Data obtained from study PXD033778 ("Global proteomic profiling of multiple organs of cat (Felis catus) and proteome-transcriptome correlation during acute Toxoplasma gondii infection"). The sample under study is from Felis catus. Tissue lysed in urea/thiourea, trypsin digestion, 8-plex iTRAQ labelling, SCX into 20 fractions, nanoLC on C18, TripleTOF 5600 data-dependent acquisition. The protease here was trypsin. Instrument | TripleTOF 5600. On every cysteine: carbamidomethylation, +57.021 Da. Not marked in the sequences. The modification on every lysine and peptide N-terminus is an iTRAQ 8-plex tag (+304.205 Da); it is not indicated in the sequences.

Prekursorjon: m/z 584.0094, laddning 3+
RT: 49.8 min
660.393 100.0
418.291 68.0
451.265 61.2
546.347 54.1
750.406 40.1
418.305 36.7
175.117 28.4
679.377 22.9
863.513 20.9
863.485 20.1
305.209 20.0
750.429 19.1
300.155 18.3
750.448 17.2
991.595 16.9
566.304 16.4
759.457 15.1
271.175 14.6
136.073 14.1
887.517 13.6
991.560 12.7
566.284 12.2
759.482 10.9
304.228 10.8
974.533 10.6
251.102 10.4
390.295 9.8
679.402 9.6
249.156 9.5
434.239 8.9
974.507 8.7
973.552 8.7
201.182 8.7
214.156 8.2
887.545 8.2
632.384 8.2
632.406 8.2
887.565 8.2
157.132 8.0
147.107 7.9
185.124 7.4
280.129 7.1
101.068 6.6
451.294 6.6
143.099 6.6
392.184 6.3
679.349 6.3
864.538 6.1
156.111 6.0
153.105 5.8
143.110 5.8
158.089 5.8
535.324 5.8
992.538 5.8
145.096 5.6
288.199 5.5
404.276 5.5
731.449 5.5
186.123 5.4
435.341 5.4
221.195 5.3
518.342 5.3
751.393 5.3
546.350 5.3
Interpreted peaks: imm(Q) at 101.068, imm(Y) at 136.073, y(1)-NH3 at 158.089, y(1) at 175.117, y(2)-NH3 at 271.175, y(2) at 288.199, internal ALD at 300.155, intact tag at 305.209, a(1) at 390.295, b(1) at 418.291, y(3)-NH3 at 434.239, y(3) at 451.265, b(2) at 546.350, y(4) at 566.284, a(3) at 632.406, b(3) at 660.393, y(5) at 679.377, y(6) at 750.406, b(4) at 759.457, y(7) at 863.485, b(5) at 887.517, y(8)-H2O at 973.552, y(8)-NH3 at 974.533, y(8) at 991.560
Candidates, best first:
1) LQNVQIALDYLR - near certain, 99%
Modified residues: only the fixed ones
Explained intensity: 56%
Backbone bonds with an ion: 11 of 11
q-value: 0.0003
Source protein: Plectin (PYGM, A0ABI7VTX6)
Position in protein: 489-500
Stretches of unproven order: none